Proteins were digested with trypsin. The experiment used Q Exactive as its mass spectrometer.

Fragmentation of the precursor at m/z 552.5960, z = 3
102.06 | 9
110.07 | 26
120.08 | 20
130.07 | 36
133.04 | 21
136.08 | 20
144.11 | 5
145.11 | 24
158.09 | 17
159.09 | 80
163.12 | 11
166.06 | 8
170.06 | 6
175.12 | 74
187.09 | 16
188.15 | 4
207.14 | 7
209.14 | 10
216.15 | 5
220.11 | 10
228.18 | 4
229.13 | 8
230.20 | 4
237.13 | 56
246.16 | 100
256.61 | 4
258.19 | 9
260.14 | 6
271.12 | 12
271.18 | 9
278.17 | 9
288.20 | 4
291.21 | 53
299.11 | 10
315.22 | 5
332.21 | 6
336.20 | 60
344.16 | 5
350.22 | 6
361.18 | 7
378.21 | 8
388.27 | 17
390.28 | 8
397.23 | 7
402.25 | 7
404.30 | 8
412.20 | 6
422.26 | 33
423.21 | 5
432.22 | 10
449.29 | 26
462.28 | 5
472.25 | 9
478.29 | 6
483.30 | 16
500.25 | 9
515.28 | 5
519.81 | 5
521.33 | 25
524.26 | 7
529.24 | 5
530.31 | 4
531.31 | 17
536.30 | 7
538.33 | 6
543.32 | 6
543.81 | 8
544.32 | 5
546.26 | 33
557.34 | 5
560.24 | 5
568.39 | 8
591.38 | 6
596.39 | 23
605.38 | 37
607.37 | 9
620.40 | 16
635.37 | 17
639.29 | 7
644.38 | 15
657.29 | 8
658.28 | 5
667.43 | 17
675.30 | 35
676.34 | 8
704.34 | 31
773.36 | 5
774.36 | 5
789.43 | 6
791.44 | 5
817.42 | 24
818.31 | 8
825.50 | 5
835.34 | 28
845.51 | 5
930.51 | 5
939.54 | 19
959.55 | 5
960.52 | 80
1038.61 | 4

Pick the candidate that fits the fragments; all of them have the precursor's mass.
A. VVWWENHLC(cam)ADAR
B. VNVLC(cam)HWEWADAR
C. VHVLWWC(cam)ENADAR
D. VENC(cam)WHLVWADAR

Candidate C.

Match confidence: 99%
Annotated peaks: immonium E 102.06, immonium H 110.07, immonium C(cam) 133.04, y1-17 158.09, immonium W 159.09, y1 175.12, a2 209.14, y2-17 229.13, b2 237.13, y2 246.16, b3 336.20, y3-17 344.16, internal HVL 350.22, y3 361.18, y4 432.22, b4 449.29, y5-17 529.24, internal HVLW 536.30, y5 546.26, a5 607.37, b5 635.37, y6-18 657.29, y6-17 658.28, y6 675.30, y7-17 818.31, y7 835.34